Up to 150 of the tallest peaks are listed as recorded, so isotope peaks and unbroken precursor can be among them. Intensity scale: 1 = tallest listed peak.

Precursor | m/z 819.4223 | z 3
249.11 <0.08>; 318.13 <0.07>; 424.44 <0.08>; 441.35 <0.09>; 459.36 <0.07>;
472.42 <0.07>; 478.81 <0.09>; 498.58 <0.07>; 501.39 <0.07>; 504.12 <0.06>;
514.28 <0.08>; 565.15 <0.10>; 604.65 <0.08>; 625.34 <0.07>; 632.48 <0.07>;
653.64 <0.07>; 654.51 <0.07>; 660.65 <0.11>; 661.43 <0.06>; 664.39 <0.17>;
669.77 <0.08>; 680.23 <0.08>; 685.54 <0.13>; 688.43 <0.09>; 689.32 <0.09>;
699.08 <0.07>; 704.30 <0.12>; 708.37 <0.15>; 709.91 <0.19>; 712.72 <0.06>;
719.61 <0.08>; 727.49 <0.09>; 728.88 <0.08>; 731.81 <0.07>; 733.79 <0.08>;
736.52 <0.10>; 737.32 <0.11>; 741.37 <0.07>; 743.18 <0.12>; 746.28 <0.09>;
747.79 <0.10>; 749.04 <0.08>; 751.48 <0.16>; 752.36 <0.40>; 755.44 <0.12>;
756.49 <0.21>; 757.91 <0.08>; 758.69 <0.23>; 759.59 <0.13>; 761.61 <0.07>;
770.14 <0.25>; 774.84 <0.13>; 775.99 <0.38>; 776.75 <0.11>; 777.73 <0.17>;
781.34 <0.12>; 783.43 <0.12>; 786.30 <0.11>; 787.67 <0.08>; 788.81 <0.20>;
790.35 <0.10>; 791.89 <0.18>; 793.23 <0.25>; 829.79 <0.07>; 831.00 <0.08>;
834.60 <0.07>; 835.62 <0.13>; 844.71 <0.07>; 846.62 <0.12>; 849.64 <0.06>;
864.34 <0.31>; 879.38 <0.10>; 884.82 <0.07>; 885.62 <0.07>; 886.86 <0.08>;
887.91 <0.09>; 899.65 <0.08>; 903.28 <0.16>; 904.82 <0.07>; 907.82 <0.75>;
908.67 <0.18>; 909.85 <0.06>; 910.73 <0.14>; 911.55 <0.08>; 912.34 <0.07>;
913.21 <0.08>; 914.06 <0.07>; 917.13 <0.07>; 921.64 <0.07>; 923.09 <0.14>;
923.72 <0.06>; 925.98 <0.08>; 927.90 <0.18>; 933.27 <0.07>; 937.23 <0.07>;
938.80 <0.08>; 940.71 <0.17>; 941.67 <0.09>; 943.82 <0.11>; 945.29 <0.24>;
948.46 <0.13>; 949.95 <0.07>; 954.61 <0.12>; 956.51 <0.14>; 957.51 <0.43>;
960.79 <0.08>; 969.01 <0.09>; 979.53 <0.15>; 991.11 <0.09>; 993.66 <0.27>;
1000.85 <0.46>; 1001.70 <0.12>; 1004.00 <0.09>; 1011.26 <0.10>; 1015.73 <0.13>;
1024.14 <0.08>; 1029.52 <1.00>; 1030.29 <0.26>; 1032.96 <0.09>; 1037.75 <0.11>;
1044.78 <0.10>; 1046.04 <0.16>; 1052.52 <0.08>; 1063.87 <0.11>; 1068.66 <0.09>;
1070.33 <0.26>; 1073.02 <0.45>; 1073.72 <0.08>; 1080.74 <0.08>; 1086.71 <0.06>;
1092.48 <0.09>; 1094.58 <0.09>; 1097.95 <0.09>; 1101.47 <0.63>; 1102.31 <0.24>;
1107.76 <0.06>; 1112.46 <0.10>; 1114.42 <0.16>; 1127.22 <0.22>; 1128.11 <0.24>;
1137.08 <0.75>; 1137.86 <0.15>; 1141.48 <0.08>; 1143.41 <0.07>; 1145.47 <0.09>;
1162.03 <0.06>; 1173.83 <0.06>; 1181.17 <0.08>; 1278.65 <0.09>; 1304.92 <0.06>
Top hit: LAAGSGSVSLEDTTVKYLSETTAR (very strong)
Calculated monoisotopic mass: 2455.2442 Da | Bond coverage: 10 of 23 | Protein match: Flagellin A1 (flgA1, D4GWY0) | Residues: 87-110 | Species: Haloferax volcanii | Stretches of unproven order: L1-A3, S5-G6, S7-V8, L10-E11, T13-V15, K16-L18, S19-A23
Assignments:
625.34,b8-H2O
664.39,y6
685.54,y12++
743.18,y13++
864.34,y15++
907.82,y16++
940.71,b19++ or y8
1000.85,y18++
1068.66,y9
1073.02,y20++
1101.47,y21++
1141.48,b23++

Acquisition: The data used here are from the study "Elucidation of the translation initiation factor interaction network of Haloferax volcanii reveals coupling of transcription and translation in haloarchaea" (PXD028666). The sample was taken from Haloferax volcanii. Protein digestion was performed with trypsin. MS2 spectra: CID, acquired on LTQ Orbitrap Velos. Fragment m/z values are accurate only to about 0.5.